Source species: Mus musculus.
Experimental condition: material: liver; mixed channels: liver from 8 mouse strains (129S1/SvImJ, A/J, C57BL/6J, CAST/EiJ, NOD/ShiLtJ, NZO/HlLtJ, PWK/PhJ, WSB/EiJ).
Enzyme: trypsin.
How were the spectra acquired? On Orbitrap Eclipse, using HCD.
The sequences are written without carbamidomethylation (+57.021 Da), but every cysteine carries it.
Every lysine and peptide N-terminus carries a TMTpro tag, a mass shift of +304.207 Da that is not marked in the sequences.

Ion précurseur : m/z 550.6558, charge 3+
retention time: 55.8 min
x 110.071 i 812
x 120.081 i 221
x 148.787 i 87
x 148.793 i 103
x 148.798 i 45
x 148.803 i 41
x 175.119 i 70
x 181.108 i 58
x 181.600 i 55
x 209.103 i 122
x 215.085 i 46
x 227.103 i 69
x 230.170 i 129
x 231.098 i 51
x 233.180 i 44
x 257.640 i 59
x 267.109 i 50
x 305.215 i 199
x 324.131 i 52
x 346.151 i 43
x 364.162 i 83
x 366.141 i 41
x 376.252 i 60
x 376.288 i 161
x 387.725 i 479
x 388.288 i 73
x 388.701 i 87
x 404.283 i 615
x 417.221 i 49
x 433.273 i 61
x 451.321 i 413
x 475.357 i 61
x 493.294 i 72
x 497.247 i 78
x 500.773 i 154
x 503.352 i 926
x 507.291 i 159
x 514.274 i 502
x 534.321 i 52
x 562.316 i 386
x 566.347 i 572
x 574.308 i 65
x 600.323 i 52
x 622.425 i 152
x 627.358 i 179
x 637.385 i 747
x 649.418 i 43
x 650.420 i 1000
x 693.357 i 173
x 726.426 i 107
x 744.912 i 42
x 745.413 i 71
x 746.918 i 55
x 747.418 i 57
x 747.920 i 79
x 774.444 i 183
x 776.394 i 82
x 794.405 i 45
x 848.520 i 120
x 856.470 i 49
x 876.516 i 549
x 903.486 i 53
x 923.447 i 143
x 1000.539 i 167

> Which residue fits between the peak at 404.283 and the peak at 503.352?
The separation is 99.069, consistent with valine (V) at residue mass 99.068.

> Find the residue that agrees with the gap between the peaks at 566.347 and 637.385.
Subtraction gives 71.038, which matches the residue mass of alanine (A) (71.037).

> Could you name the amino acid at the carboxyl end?
Residue: lysine (K).

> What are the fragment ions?
110.071 is imm H, 120.081 is imm F, 181.108 is int(HA-CO), 209.103 is int(HA), 227.103 is int(PE), 267.109 is int(EH), 305.215 is intact tag, 324.131 is int(HAD), 346.151 is int(PEH-H2O), 364.162 is int(PEH), 376.288 is a1, 387.725 is y4^2, 404.283 is b1, 451.321 is y1, 475.357 is a2, 500.773 is y6^2, 503.352 is b2, 507.291 is b6^2, 566.347 is y2, 574.308 is y7^2, 600.323 is b8^2, 622.425 is a3, 637.385 is y3, 650.420 is b3, 774.444 is y4, 848.520 is a5, 876.516 is b5, 903.486 is y5, 1000.539 is y6

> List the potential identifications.
#1 VVFPEHADK, 0.99

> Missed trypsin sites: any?
No missed cleavages.